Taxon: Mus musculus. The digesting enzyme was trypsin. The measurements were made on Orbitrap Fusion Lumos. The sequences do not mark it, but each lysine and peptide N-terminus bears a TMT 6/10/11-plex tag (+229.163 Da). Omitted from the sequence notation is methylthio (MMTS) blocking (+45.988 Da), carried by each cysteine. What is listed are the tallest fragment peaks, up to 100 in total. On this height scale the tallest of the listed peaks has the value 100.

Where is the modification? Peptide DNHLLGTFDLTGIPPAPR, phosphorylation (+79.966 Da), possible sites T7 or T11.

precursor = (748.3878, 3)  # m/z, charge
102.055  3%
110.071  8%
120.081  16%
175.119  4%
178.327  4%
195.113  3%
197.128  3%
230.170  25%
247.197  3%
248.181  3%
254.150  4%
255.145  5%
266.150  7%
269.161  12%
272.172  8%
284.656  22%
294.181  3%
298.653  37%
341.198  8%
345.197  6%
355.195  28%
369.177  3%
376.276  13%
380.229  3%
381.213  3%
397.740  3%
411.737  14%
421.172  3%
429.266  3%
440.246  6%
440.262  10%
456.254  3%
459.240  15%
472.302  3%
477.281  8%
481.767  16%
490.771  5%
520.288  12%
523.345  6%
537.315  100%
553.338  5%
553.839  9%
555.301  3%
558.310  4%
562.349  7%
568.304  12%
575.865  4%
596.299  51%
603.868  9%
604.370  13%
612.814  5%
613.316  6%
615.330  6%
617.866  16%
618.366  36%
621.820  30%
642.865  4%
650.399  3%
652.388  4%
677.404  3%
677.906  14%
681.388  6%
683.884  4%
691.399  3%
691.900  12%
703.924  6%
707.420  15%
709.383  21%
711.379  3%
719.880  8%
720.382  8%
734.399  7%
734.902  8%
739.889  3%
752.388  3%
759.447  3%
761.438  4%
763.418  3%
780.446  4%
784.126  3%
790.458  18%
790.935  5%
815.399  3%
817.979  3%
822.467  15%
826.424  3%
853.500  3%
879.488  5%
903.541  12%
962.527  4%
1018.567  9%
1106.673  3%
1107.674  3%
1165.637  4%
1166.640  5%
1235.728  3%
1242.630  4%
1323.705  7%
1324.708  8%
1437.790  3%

T11 is the modified position, so the peptide reads DNHLLGTFDLT[Phospho]GIPPAPR. What is seen for b7++ at 490.771, b9++ at 621.820 and b9 at 1242.630 fits T11 and does not fit T7.

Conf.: confident
Peaks accounted for: y5 (537.315), b3 (596.299), b3++ (298.653), b9++ (621.820), b4++ (355.195), tag ion (230.170), b4 (709.383), y8-H3PO4 (790.458), Imm-F (120.081), b7-H2O++ (481.767), y7 (707.420), b2 (459.240), b5 (822.467), b5++ (411.737), y5++ (269.161), y5-NH3 (520.288), a3 (568.304), y9-H3PO4 (903.541), y4 (440.262), y10-H3PO4 (1018.567), Imm-H (110.071), y2 (272.172), y13-H3PO4 isotope (1324.708), b11-H3PO4++ isotope (720.382), b11-H3PO4++ (719.880), y13-H3PO4 (1323.705), int(PPA) (266.150), b1 (345.197), b6++ (440.246), a4 (681.388), b9-H2O++ isotope (613.316), b9-H2O++ (612.814), y2-NH3 (255.145), b7++ (490.771), b6 (879.488), y11-H3PO4 isotope (1166.640), y1 (175.119), b7-H2O (962.527), y11-H3PO4 (1165.637), b9 (1242.630), y6 (650.399), b8-H2O++ (555.301), int(GTFD) (421.172), int(PP) (195.113)